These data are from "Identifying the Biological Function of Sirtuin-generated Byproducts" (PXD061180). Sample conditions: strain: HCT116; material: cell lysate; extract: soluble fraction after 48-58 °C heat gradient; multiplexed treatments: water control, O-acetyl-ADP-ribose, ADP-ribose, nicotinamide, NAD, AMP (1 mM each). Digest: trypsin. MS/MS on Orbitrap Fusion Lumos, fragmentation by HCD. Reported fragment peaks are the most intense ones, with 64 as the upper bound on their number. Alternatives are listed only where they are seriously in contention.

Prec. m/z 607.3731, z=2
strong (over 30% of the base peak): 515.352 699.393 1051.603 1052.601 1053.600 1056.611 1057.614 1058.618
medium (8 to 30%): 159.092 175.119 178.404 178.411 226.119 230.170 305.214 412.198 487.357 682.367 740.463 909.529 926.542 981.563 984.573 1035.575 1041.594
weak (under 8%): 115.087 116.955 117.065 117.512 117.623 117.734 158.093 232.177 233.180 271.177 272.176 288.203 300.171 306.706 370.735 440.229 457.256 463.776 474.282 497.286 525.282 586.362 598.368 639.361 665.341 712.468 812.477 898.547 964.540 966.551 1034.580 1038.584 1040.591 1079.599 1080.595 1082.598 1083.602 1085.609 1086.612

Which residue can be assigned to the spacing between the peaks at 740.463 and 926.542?
It works out to 186.079, which fits tryptophan (W) (residue mass 186.079).

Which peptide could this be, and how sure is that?
#1 (+304.21)-PIPQWIR, confident, 98%

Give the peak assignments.
y_1+ = 175.119, y_2+ = 288.203, y_3+ = 474.282, y_5+ = 699.393, y_6+ = 812.477, b_2+ = 515.352, b_4+ = 740.463, b_5+ = 926.542, y_1-NH3+ = 158.093, y_2-NH3+ = 271.177, y_3-NH3+ = 457.256, y_5-NH3+ = 682.367, a_2+ = 487.357, a_4+ = 712.468, a_5+ = 898.547, precursor-H2O++ = 598.368, int PQW = 412.198, int IPQW = 525.282, Imm-W = 159.092, whole tag = 305.214

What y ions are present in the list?
y1, y2, y3, y5 and y6.